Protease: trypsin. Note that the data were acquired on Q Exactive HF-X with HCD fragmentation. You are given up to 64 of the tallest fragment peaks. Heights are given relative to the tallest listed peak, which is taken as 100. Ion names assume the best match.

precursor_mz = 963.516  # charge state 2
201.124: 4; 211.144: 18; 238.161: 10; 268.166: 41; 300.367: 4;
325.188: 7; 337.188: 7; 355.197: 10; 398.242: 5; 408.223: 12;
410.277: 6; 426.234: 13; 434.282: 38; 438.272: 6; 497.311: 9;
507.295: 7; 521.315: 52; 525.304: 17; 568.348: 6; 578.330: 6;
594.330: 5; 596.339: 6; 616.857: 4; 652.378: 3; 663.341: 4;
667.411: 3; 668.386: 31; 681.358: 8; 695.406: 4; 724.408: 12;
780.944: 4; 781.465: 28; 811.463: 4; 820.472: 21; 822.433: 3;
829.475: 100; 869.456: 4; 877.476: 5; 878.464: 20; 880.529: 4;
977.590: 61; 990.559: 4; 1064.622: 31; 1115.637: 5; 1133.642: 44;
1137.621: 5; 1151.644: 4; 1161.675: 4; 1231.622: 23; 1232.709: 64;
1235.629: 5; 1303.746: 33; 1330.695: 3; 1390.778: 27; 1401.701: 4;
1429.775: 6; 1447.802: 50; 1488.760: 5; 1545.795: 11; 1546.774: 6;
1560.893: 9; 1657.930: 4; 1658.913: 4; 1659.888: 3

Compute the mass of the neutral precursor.
Applying (m/z − 1.00728) × 2 yields 1925.017 Da.

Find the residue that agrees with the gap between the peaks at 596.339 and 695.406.
The match is valine (V): gap 99.067, residue mass 99.068.

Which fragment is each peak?
y2 +GR[+6.0201] at 238.161 | y4 +PV at 434.282 | y5 +S at 521.315 | y6 +F at 668.386 | y7 +L at 781.465 | y8 +V at 880.529 | y9 +P at 977.590 | y10 +S at 1064.622 | y11 +S[+79.9663] at 1231.622 | y12 +V at 1330.695 | y14 +SA at 1488.760 | y17++ +PLG at 878.464 | b3 +GLP at 268.166 | b5 +LG at 438.272 | b6 +S at 525.304 | b7 +A at 596.339 | b8 +V at 695.406 | y11-H3PO4 at 1133.642 | y12-H3PO4 at 1232.709 | y12-H3PO4++ at 616.857 | y13-H3PO4 at 1303.746 | y13-H3PO4++ at 652.378 | y14-H3PO4 at 1390.778 | y15-H3PO4 at 1447.802 | y15-H3PO4++ at 724.408 | y16-H3PO4 at 1560.893 | y16-H3PO4++ at 780.944 | y17-H3PO4 at 1657.930 | y17-H3PO4++ at 829.475 | y17-H2O++ at 869.456 | b6-H2O at 507.295 | b7-H2O at 578.330 | a5 at 410.277 | a6 at 497.311 | a7 at 568.348 | a8 at 667.411 | LP internal at 211.144 | PLGS internal at 355.197 | PLGSA internal at 426.234

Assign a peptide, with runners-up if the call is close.
GLPLGSAVS[+79.9663]SPVLFSPVGR[+6.0201]
Match confidence: 98%

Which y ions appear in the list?
y2, y4, y5, y6, y7, y8, y9, y10, y11, y12, y14 and y17.